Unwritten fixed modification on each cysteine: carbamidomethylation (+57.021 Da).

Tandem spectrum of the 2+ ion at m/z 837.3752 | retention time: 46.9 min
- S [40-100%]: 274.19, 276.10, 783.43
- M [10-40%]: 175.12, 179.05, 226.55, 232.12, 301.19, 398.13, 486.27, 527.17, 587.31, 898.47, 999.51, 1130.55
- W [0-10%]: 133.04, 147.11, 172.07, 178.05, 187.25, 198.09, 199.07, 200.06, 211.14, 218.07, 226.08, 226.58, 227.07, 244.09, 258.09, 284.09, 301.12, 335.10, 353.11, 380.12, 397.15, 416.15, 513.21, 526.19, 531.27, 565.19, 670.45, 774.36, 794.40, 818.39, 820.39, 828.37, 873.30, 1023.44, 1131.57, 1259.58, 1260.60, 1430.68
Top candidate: QDGNEMTDPVTPDVR
How sure: very strong
Mods: none | Chemical formula: C67H108N20O28S | Monoisotopic mass: 1672.7363 Da | Precursor mass error: -0.2 ppm | Organism: Fervidobacterium pennivorans | Termini: one end was not made by the enzyme | Order taken from the database: Q1-D2, N4-E5, P9-V10, P12-D13
Assigned peaks: 175.12 -> y1, 274.19 -> y2, 486.27 -> y4, 587.31 -> y5, 783.43 -> y7, 898.47 -> y8, 999.51 -> y9, 1130.55 -> y10, 244.09 -> b2, 301.12 -> b3, 226.08 -> b2-H2O, 227.07 -> b2-NH3, 284.09 -> b3-NH3, 397.15 -> b4-H2O, 398.13 -> b4-NH3, 526.19 -> b5-H2O, 527.17 -> b5-NH3, 873.30 -> b8-H2O, 828.37 -> precursor-H2O^2+, 172.07 -> int GN

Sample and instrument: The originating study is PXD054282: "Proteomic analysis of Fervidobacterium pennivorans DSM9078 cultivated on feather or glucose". Organism of origin: Fervidobacterium pennivorans DSM 9078. Recorded for this sample: strain: DSM 9078; genome: CP003260. The protein sample was treated with trypsin for digestion. For these measurements the instrument was Orbitrap Exploris 480.